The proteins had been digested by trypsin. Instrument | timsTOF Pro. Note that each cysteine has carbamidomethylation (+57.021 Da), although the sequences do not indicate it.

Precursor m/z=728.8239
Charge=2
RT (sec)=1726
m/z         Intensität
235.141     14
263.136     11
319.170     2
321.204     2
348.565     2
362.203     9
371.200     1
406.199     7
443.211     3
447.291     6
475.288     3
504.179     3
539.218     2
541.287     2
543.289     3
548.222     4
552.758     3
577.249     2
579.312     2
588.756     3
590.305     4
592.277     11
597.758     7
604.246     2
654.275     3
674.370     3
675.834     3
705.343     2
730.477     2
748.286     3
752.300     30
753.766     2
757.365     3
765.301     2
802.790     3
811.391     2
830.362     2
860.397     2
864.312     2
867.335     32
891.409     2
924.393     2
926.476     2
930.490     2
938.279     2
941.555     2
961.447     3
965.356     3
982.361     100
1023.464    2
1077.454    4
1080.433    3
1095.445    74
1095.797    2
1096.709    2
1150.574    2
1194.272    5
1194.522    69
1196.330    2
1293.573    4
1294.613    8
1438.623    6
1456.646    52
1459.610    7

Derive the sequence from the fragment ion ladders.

The precursor at m/z 728.8239 with charge 2+ has a neutral mass of 1455.633 Da.

y series, read from the C-terminus, beginning at water plus a proton (19.018):
y? 319.170: +300.152 = residues left unassigned
y? 406.199: +87.029 = S
y? 592.277: +186.078 = W
y? 752.300: +160.023 = C(+57.02)
y? 867.335: +115.035 = D
y? 982.361: +115.026 = D
y? 1095.445: +113.084 = L/I
y? 1194.522: +99.077 = V
y? 1293.573: +99.051 = V
From the final y ion to the whole peptide (MH+): 163.07 = Y

b ions, from the N-terminus, starting at a proton (1.007):
b2 263.136: +262.129 = possibly V + Y (order not shown)
b3 362.203: +99.067 = V
b4 475.288: +113.085 = L/I
b5 590.305: +115.017 = D
b6 705.343: +115.038 = D

Sequence with mass gaps: YVVLDDCWS[300.152]. Leu and Ile weigh the same, so both are written L.

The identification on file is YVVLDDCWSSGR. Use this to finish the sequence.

SGR accounts for the 300.152 gap (calc. 300.155).
Peptide mass: 1455.645 Da (calculated).

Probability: 0.99
Marked peaks: a2 235.141 | b2 263.136 | y3 319.170 | b3 362.203 | y4 406.199 | int(VLDD) 443.211 | a4 447.291 | b4 475.288 | y9-H2O++ 539.218 | y9++ 548.222 | y10-H2O++ 588.756 | b5 590.305 | y5 592.277 | y10++ 597.758 | b6 705.343 | y6 752.300 | y7 867.335 | y8 982.361 | y9 1095.445 | y10 1194.522 | y11 1293.573 | prec 1456.646